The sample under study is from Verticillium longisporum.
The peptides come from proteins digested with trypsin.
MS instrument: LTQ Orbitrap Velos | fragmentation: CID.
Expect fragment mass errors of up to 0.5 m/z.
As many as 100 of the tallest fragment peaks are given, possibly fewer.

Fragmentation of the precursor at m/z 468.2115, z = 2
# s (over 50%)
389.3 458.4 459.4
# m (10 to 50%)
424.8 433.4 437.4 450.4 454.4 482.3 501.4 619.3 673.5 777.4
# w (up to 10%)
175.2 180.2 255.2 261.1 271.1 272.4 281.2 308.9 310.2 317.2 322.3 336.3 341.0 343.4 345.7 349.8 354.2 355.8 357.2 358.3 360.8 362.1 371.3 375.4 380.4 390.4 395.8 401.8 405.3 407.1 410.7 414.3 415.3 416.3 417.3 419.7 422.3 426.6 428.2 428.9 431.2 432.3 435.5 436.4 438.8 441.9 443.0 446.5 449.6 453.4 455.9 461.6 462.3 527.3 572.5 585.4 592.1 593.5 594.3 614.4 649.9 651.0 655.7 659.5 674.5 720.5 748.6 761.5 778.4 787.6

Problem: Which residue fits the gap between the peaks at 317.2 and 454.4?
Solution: Here the gap is 137.2, a match for histidine (H) with its residue mass of 137.1.

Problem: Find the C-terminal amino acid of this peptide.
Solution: R, arginine.

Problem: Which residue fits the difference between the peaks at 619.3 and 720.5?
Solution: Taking the difference yields 101.2, in agreement with threonine (T), residue mass 101.0.

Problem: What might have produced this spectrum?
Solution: SAGTHC(+57.02)FR (confidence 0.99)

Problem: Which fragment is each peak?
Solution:
mz,ion
317.2,b4
322.3,y2
360.8,y5(2+)
389.3,y6(2+)
424.8,y7(2+)
454.4,b5
482.3,y3
619.3,y4
720.5,y5
761.5,b7
777.4,y6
778.4,y6 13C

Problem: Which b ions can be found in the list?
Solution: b4, b5 and b7.

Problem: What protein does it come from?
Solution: NLP effector protein 10 like (HYQ45_007138, A0A8I3AS55), residues 175 to 182; the same sequence is also encoded elsewhere (other genes: 4).

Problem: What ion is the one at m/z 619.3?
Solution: It is y4 at m/z 619.3: the last 4 residues (HCFR), charge 1+.

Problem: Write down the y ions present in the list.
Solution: y2, y3, y4, y5, y6 and y7.